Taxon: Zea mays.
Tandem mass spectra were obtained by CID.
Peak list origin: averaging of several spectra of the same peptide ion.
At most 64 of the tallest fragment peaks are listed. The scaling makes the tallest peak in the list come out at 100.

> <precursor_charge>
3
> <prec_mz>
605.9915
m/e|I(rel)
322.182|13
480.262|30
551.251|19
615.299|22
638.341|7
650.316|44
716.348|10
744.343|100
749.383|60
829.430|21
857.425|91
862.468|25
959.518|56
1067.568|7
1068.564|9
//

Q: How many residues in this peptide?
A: Length: 15 residues.

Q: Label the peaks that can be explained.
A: 322.182 is y2; 480.262 is y8^2+; 551.251 is y4; 615.299 is b5; 638.341 is internal PLVVND; 650.316 is y5; 716.348 is a6; 744.343 is b6; 749.383 is y6; 829.430 is a7; 857.425 is b7; 862.468 is y7; 959.518 is y8; 1067.568 is b9; 1068.564 is b9 iso1

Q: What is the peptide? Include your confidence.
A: RLETDEIPLVVNDFR
Reliability: 0.99
Other possibilities: none close

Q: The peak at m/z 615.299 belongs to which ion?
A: m/z 615.299 corresponds to b5, i.e. the first 5 residues (RLETD), charge 1+.

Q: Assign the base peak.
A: m/z 744.343 is identified as b6, representing the first 6 residues (RLETDE), charge 1+.